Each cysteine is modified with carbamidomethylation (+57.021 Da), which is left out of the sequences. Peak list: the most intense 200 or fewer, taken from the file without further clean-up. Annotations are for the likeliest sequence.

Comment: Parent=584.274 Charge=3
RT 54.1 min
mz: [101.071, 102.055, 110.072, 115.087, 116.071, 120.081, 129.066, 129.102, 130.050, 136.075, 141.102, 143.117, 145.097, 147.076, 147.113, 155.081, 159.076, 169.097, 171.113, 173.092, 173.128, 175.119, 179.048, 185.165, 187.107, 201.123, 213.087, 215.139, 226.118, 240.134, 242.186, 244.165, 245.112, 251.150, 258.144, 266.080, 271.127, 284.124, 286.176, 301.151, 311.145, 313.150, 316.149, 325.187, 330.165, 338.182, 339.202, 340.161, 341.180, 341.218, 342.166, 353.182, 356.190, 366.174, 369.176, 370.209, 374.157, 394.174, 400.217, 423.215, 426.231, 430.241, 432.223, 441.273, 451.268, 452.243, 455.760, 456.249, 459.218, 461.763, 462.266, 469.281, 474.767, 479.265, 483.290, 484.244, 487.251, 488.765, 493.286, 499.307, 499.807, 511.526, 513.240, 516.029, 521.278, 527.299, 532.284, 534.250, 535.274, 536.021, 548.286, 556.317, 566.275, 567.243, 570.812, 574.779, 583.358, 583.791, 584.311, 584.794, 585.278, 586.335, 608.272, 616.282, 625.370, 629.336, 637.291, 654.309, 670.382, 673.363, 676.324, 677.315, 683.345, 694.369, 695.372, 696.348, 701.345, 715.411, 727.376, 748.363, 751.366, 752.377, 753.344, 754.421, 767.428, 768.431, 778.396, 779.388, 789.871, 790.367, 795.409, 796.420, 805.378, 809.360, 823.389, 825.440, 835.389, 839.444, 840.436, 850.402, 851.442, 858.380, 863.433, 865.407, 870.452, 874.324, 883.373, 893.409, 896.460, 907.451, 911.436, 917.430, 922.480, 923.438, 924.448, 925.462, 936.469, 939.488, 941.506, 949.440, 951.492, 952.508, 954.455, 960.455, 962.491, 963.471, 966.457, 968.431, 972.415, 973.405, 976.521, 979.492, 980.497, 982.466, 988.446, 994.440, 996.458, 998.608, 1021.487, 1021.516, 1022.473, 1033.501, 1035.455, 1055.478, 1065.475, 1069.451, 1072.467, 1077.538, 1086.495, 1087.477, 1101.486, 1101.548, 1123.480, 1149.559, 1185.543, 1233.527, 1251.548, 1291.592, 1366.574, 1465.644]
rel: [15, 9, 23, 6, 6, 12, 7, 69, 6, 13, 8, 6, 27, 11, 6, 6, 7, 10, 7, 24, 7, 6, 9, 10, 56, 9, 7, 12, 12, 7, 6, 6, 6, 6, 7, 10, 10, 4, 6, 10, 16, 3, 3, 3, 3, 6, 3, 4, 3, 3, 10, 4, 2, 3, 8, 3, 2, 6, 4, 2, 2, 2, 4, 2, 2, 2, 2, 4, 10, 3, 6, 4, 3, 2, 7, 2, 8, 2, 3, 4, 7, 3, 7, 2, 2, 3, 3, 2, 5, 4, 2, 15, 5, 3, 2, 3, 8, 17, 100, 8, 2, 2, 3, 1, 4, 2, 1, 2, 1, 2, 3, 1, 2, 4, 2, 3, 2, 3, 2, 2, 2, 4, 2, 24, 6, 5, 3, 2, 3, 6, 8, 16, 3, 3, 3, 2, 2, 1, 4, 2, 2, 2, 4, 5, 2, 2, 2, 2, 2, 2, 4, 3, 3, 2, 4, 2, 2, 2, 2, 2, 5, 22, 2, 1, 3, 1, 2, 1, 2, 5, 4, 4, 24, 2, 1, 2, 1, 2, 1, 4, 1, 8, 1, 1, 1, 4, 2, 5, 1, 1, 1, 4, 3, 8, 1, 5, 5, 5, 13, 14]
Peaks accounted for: 179.048 [y1 +C] | 266.080 [y2 +S] | 394.174 [y3 +K] | 608.272 [y5 +DV] | 865.407 [y7 +KE] | 994.440 [y8 +E] | 1251.548 [y10 +QE] | 1366.574 [y11 +D] | 1465.644 [y12 +V] | 789.871 [y13++ +L] | 173.092 [b2 +TA] | 286.176 [b3 +L] | 155.081 [b2-H2O] | 145.097 [a2] | 101.071 [Q immonium] | 102.055 [E immonium] | 790.367 [y13++ iso1]
Proposed sequence: TALVDQEEKEDVKSC
Probability: 0.90
Calculated mass: 1749.8091 Da | Organism: Mus musculus | Measured neutral mass: 1749.800 Da | Order taken from the database: T1-A2, Q6-E7, K9-E10, D11-V12

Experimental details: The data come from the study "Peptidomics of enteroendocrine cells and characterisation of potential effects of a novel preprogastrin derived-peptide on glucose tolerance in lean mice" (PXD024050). Taxon: Mus musculus. Protease digestion: not performed. Source instrument: Q Exactive.